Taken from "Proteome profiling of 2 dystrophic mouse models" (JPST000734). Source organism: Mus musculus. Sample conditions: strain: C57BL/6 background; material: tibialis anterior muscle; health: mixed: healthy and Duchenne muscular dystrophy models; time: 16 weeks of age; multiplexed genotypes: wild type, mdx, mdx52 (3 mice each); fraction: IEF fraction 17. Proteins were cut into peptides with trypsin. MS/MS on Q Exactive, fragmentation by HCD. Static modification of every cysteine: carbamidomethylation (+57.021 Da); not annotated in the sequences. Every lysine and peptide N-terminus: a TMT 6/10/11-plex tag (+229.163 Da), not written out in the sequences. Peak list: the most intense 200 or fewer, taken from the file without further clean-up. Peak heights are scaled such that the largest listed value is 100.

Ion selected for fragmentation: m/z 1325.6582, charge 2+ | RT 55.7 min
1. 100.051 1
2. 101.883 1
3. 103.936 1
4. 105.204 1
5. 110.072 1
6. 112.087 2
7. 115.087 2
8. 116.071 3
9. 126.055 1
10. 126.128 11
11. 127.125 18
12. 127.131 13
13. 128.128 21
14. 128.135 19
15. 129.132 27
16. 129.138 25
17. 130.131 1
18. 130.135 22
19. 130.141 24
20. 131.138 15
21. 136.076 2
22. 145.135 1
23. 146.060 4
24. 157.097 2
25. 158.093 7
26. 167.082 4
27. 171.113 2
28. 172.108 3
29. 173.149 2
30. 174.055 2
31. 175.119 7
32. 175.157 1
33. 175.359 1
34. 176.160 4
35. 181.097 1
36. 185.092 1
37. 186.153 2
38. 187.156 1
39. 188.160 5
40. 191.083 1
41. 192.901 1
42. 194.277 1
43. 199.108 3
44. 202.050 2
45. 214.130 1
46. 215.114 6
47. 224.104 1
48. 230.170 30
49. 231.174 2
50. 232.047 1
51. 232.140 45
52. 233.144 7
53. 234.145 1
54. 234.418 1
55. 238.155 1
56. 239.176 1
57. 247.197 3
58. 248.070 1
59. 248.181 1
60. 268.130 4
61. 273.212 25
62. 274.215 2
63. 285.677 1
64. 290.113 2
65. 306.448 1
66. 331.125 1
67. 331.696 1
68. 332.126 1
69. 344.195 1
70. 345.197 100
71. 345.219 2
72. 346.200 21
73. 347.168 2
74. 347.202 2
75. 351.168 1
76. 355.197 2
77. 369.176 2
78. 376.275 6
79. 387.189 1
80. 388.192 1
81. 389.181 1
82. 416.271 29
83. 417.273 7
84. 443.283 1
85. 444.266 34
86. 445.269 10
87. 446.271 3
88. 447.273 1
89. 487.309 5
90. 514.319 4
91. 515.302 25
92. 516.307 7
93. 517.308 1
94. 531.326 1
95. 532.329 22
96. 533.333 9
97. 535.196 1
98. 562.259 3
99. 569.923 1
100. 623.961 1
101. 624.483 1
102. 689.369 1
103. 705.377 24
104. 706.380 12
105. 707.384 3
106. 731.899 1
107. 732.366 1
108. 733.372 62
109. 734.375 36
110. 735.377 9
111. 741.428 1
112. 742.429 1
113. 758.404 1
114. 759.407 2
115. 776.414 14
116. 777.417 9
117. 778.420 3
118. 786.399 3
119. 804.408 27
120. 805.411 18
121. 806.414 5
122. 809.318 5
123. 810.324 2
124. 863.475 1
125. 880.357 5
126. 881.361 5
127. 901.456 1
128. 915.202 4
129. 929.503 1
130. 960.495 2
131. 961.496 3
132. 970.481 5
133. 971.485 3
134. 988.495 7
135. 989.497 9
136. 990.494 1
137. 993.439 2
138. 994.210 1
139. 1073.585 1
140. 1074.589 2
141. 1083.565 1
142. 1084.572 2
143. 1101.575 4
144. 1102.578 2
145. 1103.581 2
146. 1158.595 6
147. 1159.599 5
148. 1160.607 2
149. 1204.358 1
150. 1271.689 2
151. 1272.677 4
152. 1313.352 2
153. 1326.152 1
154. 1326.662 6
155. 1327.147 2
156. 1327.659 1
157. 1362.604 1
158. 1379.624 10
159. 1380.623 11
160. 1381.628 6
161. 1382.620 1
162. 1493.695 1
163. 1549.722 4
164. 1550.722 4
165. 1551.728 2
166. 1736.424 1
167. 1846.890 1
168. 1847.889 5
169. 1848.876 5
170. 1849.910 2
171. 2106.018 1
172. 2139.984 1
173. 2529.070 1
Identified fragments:
175.119	y(1)+ +R
232.140	y(2)+ +G
347.168	y(3)+ +D
562.259	y(5)+ +SQ
809.318	y(7)+ +SC
880.357	y(8)+ +A
993.439	y(9)+ +I
1379.624	y(13)+
1549.722	y(15)+ +GL
1846.890	y(18)+ +PSI
345.197	b(1)+ +D
444.266	b(2)+ +V
515.302	b(3)+ +A
733.372	b(4)+ +W[Dioxidation]
804.408	b(5)+ +A
901.456	b(6)+ +P
988.495	b(7)+ +S
1101.575	b(8)+ +I
1158.595	b(9)+ +G
1271.689	b(10)+ +L
158.093	y(1)-NH3+
214.130	y(2)-H2O+
215.114	y(2)-NH3+
1362.604	y(13)-NH3+
786.399	b(5)-H2O+
970.481	b(7)-H2O+
1083.565	b(8)-H2O+
416.271	a(2)+
487.309	a(3)+
705.377	a(4)+
776.414	a(5)+
960.495	a(7)+
1073.585	a(8)+
157.097	PS-CO internal
167.082	PS-H2O internal
171.113	VA internal
181.097	PT-H2O internal
185.092	PS internal
199.108	PT internal
248.070	SC internal
290.113	AW[Dioxidation] internal
331.125	SQD internal
355.197	PSIG internal
387.189	PTST internal
389.181	VAW[Dioxidation] internal
112.087	Imm-R-NH3
230.170	tag ion
126.128	reporter ion
127.125	reporter ion
127.131	reporter ion
128.128	reporter ion
128.135	reporter ion
129.132	reporter ion
129.138	reporter ion
130.131	reporter ion
130.135	reporter ion
130.141	reporter ion
131.138	reporter ion
231.174	tag ion isotope
233.144	y(2)+ isotope
234.145	y(2)+ 2nd isotope
346.200	b(1)+ isotope
347.202	b(1)+ 2nd isotope
417.273	a(2)+ isotope
445.269	b(2)+ isotope
446.271	b(2)+ 2nd isotope
447.273	b(2)+ 3rd isotope
516.307	b(3)+ isotope
517.308	b(3)+ 2nd isotope
706.380	a(4)+ isotope
707.384	a(4)+ 2nd isotope
734.375	b(4)+ isotope
735.377	b(4)+ 2nd isotope
777.417	a(5)+ isotope
778.420	a(5)+ 2nd isotope
805.411	b(5)+ isotope
806.414	b(5)+ 2nd isotope
810.324	y(7)+ isotope
881.361	y(8)+ isotope
971.485	b(7)-H2O+ isotope
989.497	b(7)+ isotope
990.494	b(7)+ 2nd isotope
1084.572	b(8)-H2O+ isotope
1102.578	b(8)+ isotope
1103.581	b(8)+ 2nd isotope
1159.599	b(9)+ isotope
1160.607	b(9)+ 2nd isotope
1380.623	y(13)+ isotope
1381.628	y(13)+ 2nd isotope
1382.620	y(13)+ 3rd isotope
1550.722	y(15)+ isotope
1551.728	y(15)+ 2nd isotope
Matches:
#1 DVAW[Dioxidation]APSIGLPTSTIASCSQDGR (90%)
Molecular formula: C109[13C]4H181N30[15N]O40S
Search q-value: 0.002
From protein: Protein SEC13 homolog (Sec13, Q9D1M0)
Protein positions: 217-239
Measured neutral mass: 2649.302 Da
Order not shown by the fragments: P11-T14, S17-C18, S19-Q20